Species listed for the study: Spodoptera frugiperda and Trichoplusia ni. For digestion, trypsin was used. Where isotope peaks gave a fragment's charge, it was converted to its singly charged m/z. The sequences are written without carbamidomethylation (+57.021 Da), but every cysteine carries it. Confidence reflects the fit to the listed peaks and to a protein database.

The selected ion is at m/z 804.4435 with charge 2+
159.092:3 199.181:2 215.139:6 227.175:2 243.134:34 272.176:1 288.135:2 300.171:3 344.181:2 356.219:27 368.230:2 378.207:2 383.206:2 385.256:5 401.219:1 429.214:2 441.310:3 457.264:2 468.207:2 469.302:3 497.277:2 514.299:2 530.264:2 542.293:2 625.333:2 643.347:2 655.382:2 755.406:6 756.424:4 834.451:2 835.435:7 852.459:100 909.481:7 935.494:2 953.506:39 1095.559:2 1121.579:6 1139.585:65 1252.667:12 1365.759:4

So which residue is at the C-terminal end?
R, arginine.

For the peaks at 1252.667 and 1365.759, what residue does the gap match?
Observed 113.092, residue mass 113.084, matched to leucine or isoleucine (L/I).

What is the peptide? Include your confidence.
LELIWTPPSGEPIR
Match probability: 99%

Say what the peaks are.
y3+ = 385.256, y4+ = 514.299, y7+ = 755.406, y7++ = 378.207, y8+ = 852.459, y9+ = 953.506, y10+ = 1139.585, y11+ = 1252.667, y12+ = 1365.759, b2+ = 243.134, b3+ = 356.219, b4+ = 469.302, b5+ = 655.382, b6+ = 756.424, y3-NH3+ = 368.230, y4-NH3+ = 497.277, y8-H2O+ = 834.451, y8-NH3+ = 835.435, y9-H2O+ = 935.494, y10-H2O+ = 1121.579, a2+ = 215.139, a4+ = 441.310, int(LI-CO) = 199.181, int(LI) = 227.175, int(IW-CO) = 272.176, int(WT) = 288.135, int(IW) = 300.171, int(IWT-H2O) = 383.206, int(IWT) = 401.219, int(PPSGE) = 468.207, immonium W = 159.092